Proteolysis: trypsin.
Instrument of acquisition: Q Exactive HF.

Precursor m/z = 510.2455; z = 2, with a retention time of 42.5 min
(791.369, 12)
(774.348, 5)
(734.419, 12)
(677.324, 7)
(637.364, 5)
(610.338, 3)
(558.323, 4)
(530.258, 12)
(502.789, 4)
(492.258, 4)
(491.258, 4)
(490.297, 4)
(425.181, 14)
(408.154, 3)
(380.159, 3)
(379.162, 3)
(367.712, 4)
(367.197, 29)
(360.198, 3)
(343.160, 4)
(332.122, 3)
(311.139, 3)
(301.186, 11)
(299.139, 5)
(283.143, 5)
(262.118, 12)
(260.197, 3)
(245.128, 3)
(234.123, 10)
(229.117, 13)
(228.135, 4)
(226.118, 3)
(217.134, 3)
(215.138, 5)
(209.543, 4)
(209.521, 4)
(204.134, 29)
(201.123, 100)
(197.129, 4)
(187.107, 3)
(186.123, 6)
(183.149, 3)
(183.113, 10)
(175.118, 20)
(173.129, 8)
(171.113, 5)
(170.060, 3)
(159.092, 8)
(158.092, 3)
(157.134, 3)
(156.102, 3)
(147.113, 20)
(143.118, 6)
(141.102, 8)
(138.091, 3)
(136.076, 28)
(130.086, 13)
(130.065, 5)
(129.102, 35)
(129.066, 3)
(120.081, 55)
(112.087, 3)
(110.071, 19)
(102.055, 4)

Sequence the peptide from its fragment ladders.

The neutral mass calculated from the precursor m/z 510.2455 and charge 2+ is 1018.476 Da.

Stepping through the y ions from the C-terminus, beginning from water plus a proton (19.018):
y1 147.113: +128.095 = K
y2 204.134: +57.021 = G
y3 367.197: +163.063 = Y
y4 530.258: +163.061 = Y
y5 677.324: +147.066 = F
y6 791.369: +114.045 = N
Delta (MH+ - last y): 228.11 = perhaps D + L/I, or E + V (order unknown)

b ions: N-terminus first, starting mass one proton (1.007):
b2 229.117: +228.110 = perhaps D + L/I, or E + V, or M + P (order unknown)
b3 343.160: +114.043 = N

Sequence with mass gaps: <228.110>NFYYGK.

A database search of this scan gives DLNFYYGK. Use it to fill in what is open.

228.110: DL, 228.111 by calculation
Peptide mass: 1018.476 Da (calculated).

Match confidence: 0.99
Peak annotations:
mz,ion
120.081,imm F
129.102,y1-H2O+
130.086,y1-NH3+
136.076,imm Y
147.113,y1+
186.123,y2-H2O+
187.107,y2-NH3+
201.123,a2+
204.134,y2+
228.135,internal-LN
229.117,b2+
234.123,internal-NF-CO
262.118,internal-NF
283.143,internal-FY-CO
311.139,internal-FY
343.160,b3+
367.197,y3+
425.181,internal-NFY
530.258,y4+
677.324,y5+
774.348,y6-NH3+
791.369,y6+